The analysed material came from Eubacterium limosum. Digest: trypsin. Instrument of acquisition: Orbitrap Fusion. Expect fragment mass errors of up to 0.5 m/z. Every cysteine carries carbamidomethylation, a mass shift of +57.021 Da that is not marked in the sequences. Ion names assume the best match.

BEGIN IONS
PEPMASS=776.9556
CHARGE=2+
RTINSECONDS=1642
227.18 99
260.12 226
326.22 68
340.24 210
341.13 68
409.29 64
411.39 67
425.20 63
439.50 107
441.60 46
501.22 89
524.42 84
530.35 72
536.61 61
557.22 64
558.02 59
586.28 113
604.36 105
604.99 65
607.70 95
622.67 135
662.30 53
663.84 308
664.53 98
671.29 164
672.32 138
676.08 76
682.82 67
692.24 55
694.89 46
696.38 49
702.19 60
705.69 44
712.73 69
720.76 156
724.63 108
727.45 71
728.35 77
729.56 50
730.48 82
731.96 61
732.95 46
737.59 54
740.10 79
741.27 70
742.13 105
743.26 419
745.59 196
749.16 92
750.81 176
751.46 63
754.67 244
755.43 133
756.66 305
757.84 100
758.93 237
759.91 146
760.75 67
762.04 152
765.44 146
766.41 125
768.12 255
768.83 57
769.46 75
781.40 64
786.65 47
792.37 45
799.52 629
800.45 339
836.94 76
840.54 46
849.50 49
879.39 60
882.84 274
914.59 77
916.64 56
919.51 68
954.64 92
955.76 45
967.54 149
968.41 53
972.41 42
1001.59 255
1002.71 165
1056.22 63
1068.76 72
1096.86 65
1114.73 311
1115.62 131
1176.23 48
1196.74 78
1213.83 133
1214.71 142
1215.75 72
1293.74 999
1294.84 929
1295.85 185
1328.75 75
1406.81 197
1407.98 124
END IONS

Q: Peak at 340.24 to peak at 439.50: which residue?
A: The step is 99.26; valine (V) has residue mass 99.07 and matches it.

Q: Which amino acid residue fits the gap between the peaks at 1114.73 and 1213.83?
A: Between the peaks lies a gap of 99.10, matching valine (V), for which the residue mass is 99.07.

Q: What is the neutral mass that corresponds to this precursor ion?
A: Applying (m/z − 1.00728) × 2 yields 1551.897 Da.

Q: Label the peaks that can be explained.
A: 227.18 b2 | 260.12 y2 | 340.24 b3 | 411.39 a4 | 439.50 b4 | 501.22 y9^2+ | 524.42 a5 | 586.28 y5 | 663.84 y12^2+ | 720.76 y13^2+ | 754.67 b7 | 768.12 prec-18^2+ | 781.40 y7-18 | 799.52 y7 | 800.45 y7 iso1 | 914.59 y8 | 967.54 b9 | 968.41 b9 iso1 | 1001.59 y9 | 1002.71 y9 iso1 | 1114.73 y10 | 1115.62 y10 iso1 | 1196.74 y11-17 | 1213.83 y11 | 1293.74 b12 | 1294.84 b12 iso1 | 1406.81 b13 | 1407.98 b13 iso1

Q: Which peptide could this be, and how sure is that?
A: {"ILIVLSDGRPNDIK": "99%"}

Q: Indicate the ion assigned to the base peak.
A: The peak at m/z 1293.74 is b12: the first 12 residues (ILIVLSDGRPND), charge 1+.